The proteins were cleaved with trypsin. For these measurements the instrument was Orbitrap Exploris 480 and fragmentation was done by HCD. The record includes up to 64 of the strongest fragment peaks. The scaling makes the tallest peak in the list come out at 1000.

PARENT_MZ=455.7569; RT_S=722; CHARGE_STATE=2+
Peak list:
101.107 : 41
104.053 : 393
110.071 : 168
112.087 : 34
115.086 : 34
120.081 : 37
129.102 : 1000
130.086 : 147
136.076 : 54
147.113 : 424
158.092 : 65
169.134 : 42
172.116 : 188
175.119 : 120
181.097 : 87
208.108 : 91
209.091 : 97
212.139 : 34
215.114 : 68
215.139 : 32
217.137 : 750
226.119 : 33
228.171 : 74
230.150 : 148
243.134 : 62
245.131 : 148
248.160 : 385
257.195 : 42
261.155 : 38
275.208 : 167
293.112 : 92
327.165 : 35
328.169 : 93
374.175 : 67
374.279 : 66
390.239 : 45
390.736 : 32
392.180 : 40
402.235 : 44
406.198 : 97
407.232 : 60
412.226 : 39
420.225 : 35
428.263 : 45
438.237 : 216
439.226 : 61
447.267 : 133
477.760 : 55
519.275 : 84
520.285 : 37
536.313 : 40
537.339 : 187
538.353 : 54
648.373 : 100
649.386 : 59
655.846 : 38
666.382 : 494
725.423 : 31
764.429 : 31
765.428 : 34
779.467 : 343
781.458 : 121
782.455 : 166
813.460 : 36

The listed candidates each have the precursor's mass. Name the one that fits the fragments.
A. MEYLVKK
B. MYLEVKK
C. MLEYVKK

Answer: C

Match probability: 99%
Assigned peaks: 101.107 (imm. K), 104.053 (imm. M), 129.102 (y1-H2O), 130.086 (y1-NH3), 136.076 (imm. Y), 147.113 (y1), 215.139 (int. LE-CO), 217.137 (a2), 228.171 (int. VK), 243.134 (int. LE), 245.131 (b2), 257.195 (y2-H2O), 275.208 (y2), 293.112 (int. EY), 374.175 (b3), 374.279 (y3), 390.239 (y6²⁺), 392.180 (int. EYV), 406.198 (int. LEY), 537.339 (y4), 648.373 (y5-H2O), 666.382 (y5), 779.467 (y6)